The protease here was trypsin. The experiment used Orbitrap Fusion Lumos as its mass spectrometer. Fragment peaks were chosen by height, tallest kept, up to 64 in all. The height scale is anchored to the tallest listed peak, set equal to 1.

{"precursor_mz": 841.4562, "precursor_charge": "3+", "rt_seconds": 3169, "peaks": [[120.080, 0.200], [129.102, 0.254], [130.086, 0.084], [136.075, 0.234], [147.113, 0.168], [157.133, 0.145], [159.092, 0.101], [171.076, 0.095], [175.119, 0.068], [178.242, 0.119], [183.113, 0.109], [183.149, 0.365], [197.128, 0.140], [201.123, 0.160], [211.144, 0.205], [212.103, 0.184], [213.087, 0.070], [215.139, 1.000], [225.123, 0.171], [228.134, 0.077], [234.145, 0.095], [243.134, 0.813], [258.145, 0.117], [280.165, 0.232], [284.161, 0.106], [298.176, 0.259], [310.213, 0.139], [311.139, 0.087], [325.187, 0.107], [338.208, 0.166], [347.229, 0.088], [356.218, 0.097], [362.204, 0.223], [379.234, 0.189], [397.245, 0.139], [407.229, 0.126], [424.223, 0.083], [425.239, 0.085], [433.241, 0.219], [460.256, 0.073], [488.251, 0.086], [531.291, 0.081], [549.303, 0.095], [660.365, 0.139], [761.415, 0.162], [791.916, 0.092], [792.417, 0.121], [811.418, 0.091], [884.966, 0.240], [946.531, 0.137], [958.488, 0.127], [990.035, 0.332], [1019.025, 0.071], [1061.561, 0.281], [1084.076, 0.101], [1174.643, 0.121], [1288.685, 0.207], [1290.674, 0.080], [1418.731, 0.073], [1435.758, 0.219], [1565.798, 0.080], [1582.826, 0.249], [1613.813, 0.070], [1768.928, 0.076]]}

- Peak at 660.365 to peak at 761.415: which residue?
  The spacing comes out at 101.050. That corresponds to threonine (T), residue mass 101.048.

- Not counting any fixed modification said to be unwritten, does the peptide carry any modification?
  Affirmative: carbamidomethylation on K15.

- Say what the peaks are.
  F immonium = 120.080, y1-H2O = 129.102, y1-NH3 = 130.086, y1 = 147.113, int IS-H2O = 183.113, int PI-CO = 183.149, int IS = 201.123, int PI = 211.144, a2 = 215.139, b2-H2O = 225.123, int NI = 228.134, b2 = 243.134, y2-NH3 = 258.145, int PIS-H2O = 280.165, int PIS = 298.176, b3-H2O = 338.208, b3 = 356.218, y3 = 362.204, int PISV = 397.245, b4-H2O = 425.239, y4 = 433.241, y6 = 660.365, y7 = 761.415, y13^2 = 791.916, y13^2 M+1 = 792.417, y15^2 = 884.966, y8 = 946.531, y17^2 = 990.035, y9 = 1061.561, y19^2 = 1084.076, y10 = 1174.643, y11 = 1288.685, y12-NH3 = 1418.731, y12 = 1435.758, y13-NH3 = 1565.798, y13 = 1582.826, y15 = 1768.928

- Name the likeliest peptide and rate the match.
  1. ELISTPISVFFNIDK[Carbamidomethyl]TNIASQK (90%)

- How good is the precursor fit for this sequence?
  The theoretical value, m/z 841.4549, yields a relative error of +1.6 ppm.

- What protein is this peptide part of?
  Major outer membrane protein OmpA (PI172_0587, A0AAD1F6L6), residues 286 to 307; it is shared, with other genes numbering 12.

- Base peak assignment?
  Ion: a2. m/z: 215.139. Corresponds to the first 2 residues (EL), charge 1+, minus CO.